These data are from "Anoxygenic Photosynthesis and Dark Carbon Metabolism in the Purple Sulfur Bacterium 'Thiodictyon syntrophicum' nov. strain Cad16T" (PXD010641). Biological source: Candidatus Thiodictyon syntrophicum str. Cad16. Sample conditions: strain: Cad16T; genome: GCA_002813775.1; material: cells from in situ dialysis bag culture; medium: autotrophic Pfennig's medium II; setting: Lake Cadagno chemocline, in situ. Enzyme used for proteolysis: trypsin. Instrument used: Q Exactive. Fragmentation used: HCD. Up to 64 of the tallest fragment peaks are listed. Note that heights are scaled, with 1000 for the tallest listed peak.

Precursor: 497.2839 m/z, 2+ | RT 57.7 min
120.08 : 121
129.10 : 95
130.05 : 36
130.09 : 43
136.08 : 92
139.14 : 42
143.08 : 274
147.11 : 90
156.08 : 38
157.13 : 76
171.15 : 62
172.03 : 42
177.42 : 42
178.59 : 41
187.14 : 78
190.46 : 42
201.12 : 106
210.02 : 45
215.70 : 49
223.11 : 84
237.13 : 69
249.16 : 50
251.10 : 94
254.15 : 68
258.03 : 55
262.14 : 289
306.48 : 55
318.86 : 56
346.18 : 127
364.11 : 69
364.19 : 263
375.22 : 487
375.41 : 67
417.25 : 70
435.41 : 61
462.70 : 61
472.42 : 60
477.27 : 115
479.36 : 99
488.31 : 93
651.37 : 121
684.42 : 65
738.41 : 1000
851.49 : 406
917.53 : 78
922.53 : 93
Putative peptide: AALSYLLDK - 0.99
Modifications: none
Explained intensity: 71%
Bonds covered: 8 of 8
Source protein: DUF29 domain-containing protein (THSYN_24015, A0A2K8UE09)
Protein positions: 93-101
Protein's organism: Candidatus Thiodictyon
Assigned peaks:
120.08 : 121 <?>
129.10 : 95 <y1-H2O+>
130.05 : 36 <?>
130.09 : 43 <y1-NH3+>
136.08 : 92 <Y immonium>
139.14 : 42 <?>
143.08 : 274 <b2+>
147.11 : 90 <y1+>
156.08 : 38 <?>
157.13 : 76 <?>
171.15 : 62 <?>
172.03 : 42 <?>
177.42 : 42 <?>
178.59 : 41 <?>
187.14 : 78 <?>
190.46 : 42 <?>
201.12 : 106 <LS internal>
210.02 : 45 <?>
215.70 : 49 <?>
223.11 : 84 <SY-CO internal>
237.13 : 69 <?>
249.16 : 50 <?>
251.10 : 94 <SY internal>
254.15 : 68 <?>
258.03 : 55 <?>
262.14 : 289 <y2+>
306.48 : 55 <?>
318.86 : 56 <?>
346.18 : 127 <LSY-H2O internal>
364.11 : 69 <?>
364.19 : 263 <LSY internal>
375.22 : 487 <y3+>
375.41 : 67 <?>
417.25 : 70 <y7-H2O++>
435.41 : 61 <?>
462.70 : 61 <?>
472.42 : 60 <?>
477.27 : 115 <LSYL internal>
479.36 : 99 <?>
488.31 : 93 <y4+>
651.37 : 121 <y5+>
684.42 : 65 <?>
738.41 : 1000 <y6+>
851.49 : 406 <y7+>
917.53 : 78 <?>
922.53 : 93 <y8+>